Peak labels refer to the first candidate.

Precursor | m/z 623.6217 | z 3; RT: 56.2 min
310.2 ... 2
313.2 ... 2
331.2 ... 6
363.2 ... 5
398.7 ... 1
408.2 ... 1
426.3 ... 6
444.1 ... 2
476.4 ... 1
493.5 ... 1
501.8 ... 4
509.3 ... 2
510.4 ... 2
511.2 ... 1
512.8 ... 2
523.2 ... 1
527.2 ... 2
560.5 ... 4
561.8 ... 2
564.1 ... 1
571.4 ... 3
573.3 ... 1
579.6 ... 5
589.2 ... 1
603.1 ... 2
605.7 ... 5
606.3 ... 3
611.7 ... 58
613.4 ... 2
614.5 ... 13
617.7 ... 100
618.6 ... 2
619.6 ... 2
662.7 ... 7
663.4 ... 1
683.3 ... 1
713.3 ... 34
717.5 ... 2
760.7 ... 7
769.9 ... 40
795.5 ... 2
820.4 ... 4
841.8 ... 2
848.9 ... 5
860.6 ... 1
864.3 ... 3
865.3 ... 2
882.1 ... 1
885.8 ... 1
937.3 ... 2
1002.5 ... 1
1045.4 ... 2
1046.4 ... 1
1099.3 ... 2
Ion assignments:
y12^2: 713.3
y13^2: 769.9
y14^2: 820.4
y15^2: 848.9
b4: 331.2
b5: 444.1
b5-18: 426.3
b7-18: 614.5
p-18^3: 617.7
Putative peptide: DGGTLTSNVIDMHSMYK, probability 0.99
Elemental formula: C78H125N21O28S2 | Monoisotopic mass: 1867.8444 Da | Error: -0.6 ppm | Bonds covered: 4 of 16 | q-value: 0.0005 | Organism: Butyrivibrio fibrisolvens | Measured neutral mass: 1867.843 Da

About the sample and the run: Sample details: medium: YCFA medium. Proteolysis: trypsin. Fragmentation = CID. Fragment masses are of low resolution, good to about 0.5 m/z.